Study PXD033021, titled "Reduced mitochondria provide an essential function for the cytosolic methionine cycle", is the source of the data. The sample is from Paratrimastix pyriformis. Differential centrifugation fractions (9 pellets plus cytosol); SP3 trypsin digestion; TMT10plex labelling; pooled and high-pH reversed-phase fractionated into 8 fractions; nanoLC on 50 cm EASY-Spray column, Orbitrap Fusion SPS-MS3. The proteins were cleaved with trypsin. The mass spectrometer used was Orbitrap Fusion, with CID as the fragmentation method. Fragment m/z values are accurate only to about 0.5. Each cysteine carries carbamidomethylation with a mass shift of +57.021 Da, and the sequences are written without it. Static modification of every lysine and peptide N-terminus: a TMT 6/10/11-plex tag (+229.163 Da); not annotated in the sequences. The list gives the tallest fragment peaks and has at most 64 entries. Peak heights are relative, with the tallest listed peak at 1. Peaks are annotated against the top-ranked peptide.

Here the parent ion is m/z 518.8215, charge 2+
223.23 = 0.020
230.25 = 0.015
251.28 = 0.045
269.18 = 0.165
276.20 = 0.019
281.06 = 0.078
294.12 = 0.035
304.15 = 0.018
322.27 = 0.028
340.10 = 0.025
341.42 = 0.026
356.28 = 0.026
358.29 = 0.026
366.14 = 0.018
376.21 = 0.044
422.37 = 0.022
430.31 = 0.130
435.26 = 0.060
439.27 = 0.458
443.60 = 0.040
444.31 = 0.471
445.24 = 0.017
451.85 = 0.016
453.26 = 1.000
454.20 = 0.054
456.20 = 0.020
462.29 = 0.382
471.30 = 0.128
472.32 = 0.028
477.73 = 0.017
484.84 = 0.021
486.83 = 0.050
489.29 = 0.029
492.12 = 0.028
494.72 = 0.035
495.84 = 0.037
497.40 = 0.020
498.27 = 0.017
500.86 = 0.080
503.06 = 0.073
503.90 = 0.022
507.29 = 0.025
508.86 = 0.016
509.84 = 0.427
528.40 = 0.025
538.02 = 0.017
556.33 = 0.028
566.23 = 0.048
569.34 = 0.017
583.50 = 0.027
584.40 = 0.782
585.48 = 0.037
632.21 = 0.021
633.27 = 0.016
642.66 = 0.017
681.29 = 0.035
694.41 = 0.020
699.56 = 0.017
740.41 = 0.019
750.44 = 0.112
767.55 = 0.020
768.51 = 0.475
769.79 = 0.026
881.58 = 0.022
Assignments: 269.18: y2; 356.28: y3; 358.29: b2; 435.26: y4-H2O; 453.26: y4; 454.20: y4 13C; 471.30: b3; 472.32: b3 13C; 509.84: p-H2O^2; 584.40: b4; 585.48: b4 13C; 750.44: b6-H2O; 768.51: b6
Likeliest peptide: AGLLPSHL
Certainty: firm
Other possibilities: none found
Formula: C45[13C]4H82N11[15N]O12 | Theoretical neutral mass: 1035.6280 Da | Explained intensity: 54% | Species: Paratrimastix pyriformis | Order taken from the database: A1-G2, H7-L8